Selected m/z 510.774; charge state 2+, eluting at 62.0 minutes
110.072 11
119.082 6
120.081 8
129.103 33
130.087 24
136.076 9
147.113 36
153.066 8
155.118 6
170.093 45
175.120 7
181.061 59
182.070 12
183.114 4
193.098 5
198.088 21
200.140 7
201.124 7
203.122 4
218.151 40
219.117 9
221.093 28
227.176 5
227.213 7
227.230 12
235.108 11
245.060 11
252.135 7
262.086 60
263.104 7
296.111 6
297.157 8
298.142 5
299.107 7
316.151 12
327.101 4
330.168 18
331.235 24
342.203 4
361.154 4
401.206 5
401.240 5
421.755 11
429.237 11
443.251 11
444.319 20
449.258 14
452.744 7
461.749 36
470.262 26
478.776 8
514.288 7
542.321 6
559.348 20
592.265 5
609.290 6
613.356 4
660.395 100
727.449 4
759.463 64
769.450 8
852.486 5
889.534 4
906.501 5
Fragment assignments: 147.113 -> y1, 218.151 -> y2, 331.235 -> y3, 444.319 -> y4, 559.348 -> y5, 660.395 -> y6, 759.463 -> y7, 906.501 -> y8, 262.086 -> b2, 361.154 -> b3, 129.103 -> y1-H2O, 130.087 -> y1-NH3, 200.140 -> y2-H2O, 201.124 -> y2-NH3, 542.321 -> y5-NH3, 198.088 -> b2-CH4SO, 245.060 -> b2-NH3, 297.157 -> b3-CH4SO, 478.776 -> precursor-CH4SO^2+, 227.176 -> int LL, 298.142 -> int VTD-H2O, 316.151 -> int VTD, 330.168 -> int TDL, 342.203 -> int DLL, 429.237 -> int VTDL, 443.251 -> int TDLL
Peptide call: NM(+15.99)VTDLLAK
Assignment confidence: confident, 99%
Alternative assignments: none in contention
PTMs: oxidation on M2
Formula: C43H77N11O15S
Calculated mass: 1019.5321 Da
Explained intensity: 57%
Cleavages seen: 8 of 8
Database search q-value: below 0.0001
Protein's organism: Danio rerio

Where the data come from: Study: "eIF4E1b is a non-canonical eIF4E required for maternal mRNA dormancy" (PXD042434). The sample was obtained from Danio rerio. The digesting enzyme was trypsin. Fragmentation | HCD.